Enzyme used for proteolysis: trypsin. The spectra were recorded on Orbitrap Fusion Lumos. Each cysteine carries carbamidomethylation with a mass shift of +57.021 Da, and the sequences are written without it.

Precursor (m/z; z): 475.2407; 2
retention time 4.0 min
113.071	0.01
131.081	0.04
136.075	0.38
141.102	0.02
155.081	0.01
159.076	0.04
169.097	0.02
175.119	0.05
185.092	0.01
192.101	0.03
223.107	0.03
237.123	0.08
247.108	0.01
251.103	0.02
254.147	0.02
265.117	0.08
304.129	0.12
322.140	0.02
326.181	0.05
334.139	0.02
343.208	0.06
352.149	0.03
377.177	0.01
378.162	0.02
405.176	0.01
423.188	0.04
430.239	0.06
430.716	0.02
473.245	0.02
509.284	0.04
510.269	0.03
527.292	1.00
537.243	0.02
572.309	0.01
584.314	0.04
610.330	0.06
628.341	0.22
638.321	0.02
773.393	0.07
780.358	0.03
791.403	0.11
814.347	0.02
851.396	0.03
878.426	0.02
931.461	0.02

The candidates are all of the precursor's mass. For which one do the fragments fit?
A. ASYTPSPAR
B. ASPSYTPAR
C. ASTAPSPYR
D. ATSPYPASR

ASYTPSPAR, labeled A. The b and y ions that match come to 9 for A, 5 for B, 4 for C and 3 for D.

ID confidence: confident
Fragment assignments: y5 (527.292) | immonium Y (136.075) | y6 (628.341) | b3-H2O (304.129) | y7 (791.403) | YT internal (265.117) | YT-CO internal (237.123) | y7-H2O (773.393) | y4 (430.239) | y6-H2O (610.330) | y3 (343.208) | y1 (175.119) | y3-NH3 (326.181) | b2 (159.076) | a2 (131.081) | b4 (423.188) | y5-H2O (509.284) | SY-CO internal (223.107) | SYT internal (352.149) | y5-NH3 (510.269) | SY internal (251.103) | y8-H2O^2 (430.716) | PA-CO internal (141.102) | PA internal (169.097) | SYT-H2O internal (334.139) | b3 (322.140) | b4-H2O (405.176) | PS internal (185.092) | YT-H2O internal (247.108)